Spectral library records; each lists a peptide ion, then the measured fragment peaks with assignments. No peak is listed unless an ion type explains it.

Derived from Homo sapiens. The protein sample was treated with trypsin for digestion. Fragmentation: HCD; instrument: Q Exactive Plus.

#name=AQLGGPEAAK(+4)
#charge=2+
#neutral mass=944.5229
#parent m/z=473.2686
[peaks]
101.071|0.49 "imm Q"
102.055|0.34 "imm E"
133.127|0.14 "y1-H2O"
151.138|0.14 "y1"
172.109|0.11 "a2"
183.076|0.51 "b2-NH3"
200.103|1.00 "b2"
293.212|0.13 "y3"
519.309|0.10 "y5"
576.330|0.19 "y6"
633.351|0.65 "y7"
746.435|0.82 "y8"
857.464|0.18 "y9-NH3"
$$$$
Est. probability: 99%

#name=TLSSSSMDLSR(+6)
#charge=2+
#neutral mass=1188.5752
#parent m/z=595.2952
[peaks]
147.077|0.02 "internal-SS-CO"
157.061|0.07 "internal-SS-H2O"
173.129|0.02 "internal-LS-CO"
175.072|0.05 "internal-SS"
181.139|0.04 "y1"
187.144|1.00 "a2"
201.124|0.02 "internal-LS"
215.139|0.23 "b2"
268.171|0.02 "y2"
284.161|0.02 "b3-H2O"
302.173|0.03 "b3"
381.256|0.10 "y3"
496.281|0.03 "y4"
627.324|0.05 "y5"
714.357|0.10 "y6"
801.387|0.13 "y7"
870.412|0.02 "y8-H2O"
888.425|0.21 "y8"
957.443|0.06 "y9-H2O"
975.452|0.81 "y9"
1088.535|0.02 "y10"
$$$$
Est. probability: 99%

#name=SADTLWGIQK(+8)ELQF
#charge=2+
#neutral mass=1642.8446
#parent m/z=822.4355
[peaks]
159.077|0.51 "b2"
159.092|0.48 "imm W"
166.086|0.24 "y1"
187.144|0.33 "internal-TL-CO"
189.088|0.18 "internal-DT-CO"
199.071|0.16 "internal-DT-H2O"
215.139|0.30 "internal-TL"
217.082|0.33 "internal-DT"
242.150|0.32 "internal-IQ"
265.176|0.22 "internal-QK(+8)"
274.103|0.54 "b3"
276.135|0.75 "y2-H2O"
277.117|0.58 "y2-NH3"
294.146|0.33 "y2"
299.170|0.23 "internal-GIQ"
357.141|0.87 "b4-H2O"
375.152|1.00 "b4"
470.225|0.71 "b5-H2O"
485.250|0.16 "internal-WGIQ"
488.235|0.49 "b5"
507.307|0.30 "internal-IQK(+8)E"
635.364|0.14 "y10 2+"
672.382|0.42 "y5"
674.308|0.29 "b6"
713.333|0.14 "b7-H2O"
731.331|0.31 "b7"
782.434|0.18 "y6-H2O"
783.421|0.14 "y6-NH3"
800.438|0.25 "y6"
844.427|0.16 "b8"
970.550|0.56 "y8"
1156.626|0.60 "y9"
1237.641|0.58 "b11"
1350.714|0.30 "b12"
$$$$
Est. probability: 99%

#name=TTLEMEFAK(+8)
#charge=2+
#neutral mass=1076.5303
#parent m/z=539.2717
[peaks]
120.081|0.43 "imm F"
137.117|0.17 "y1-H2O"
155.127|0.26 "y1"
175.108|1.00 "a2"
185.092|0.51 "b2-H2O"
187.144|0.36 "internal-TL-CO"
197.129|0.10 "internal-TL-H2O"
203.103|0.61 "b2"
215.139|0.25 "internal-TL"
226.163|0.20 "y2"
243.134|0.21 "internal-LE"
261.091|0.18 "internal-EM"
298.177|0.27 "b3-H2O"
373.233|0.33 "y3"
374.176|0.07 "internal-LEM"
390.134|0.09 "internal-EME"
408.161|0.10 "internal-MEF"
502.276|0.18 "y4"
503.216|0.07 "internal-LEME"
633.315|0.48 "y5"
744.345|0.20 "y6-H2O"
762.358|0.93 "y6"
875.445|0.75 "y7"
$$$$
Est. probability: 99%

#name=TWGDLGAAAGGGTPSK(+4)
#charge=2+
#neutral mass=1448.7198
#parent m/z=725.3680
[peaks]
151.138|0.04 "y1"
159.076|0.09 "internal-GT"
159.092|0.14 "imm W"
185.092|0.04 "internal-PS"
238.170|0.04 "y2"
244.108|0.05 "internal-WG"
260.139|1.00 "a2"
270.123|0.04 "b2-H2O"
286.140|0.03 "internal-GDL"
288.134|0.59 "b2"
317.214|0.05 "y3-H2O"
335.223|0.43 "y3"
345.154|0.07 "b3"
359.136|0.16 "internal-WGD"
436.271|0.05 "y4"
442.168|0.07 "b4-H2O"
460.183|0.21 "b4"
493.293|0.04 "y5"
545.274|0.07 "a5"
550.314|0.09 "y6"
555.257|0.08 "b5-H2O"
573.269|0.04 "b5"
607.335|0.28 "y7"
678.371|0.28 "y8"
683.318|0.04 "b7-H2O"
731.397|0.03 "y9-H2O"
749.409|0.33 "y9"
820.449|0.20 "y10"
859.458|0.07 "y11-H2O"
877.468|0.73 "y11"
990.552|0.25 "y12"
1105.588|0.13 "y13"
1144.590|0.10 "y14-H2O"
1162.600|0.82 "y14"
$$$$
Est. probability: 99%

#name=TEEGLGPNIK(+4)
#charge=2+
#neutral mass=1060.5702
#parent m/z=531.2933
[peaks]
133.127|0.04 "y1-H2O"
143.118|0.04 "internal-GL-CO"
151.139|0.07 "y1"
159.077|0.08 "internal-EG-CO"
171.113|0.05 "internal-GL"
187.071|0.05 "internal-EG"
203.103|1.00 "a2"
212.103|0.08 "internal-PN"
213.087|0.06 "b2-H2O"
231.098|0.65 "b2"
269.125|0.12 "internal-GPN"
325.188|0.05 "internal-PNI"
342.130|0.04 "b3-H2O"
382.212|0.05 "internal-LGPN"
475.318|0.17 "y4"
702.445|0.35 "y7"
798.360|0.06 "b8"
813.477|0.16 "y8-H2O"
831.488|0.50 "y8"
960.533|0.04 "y9"
$$$$
Est. probability: 99%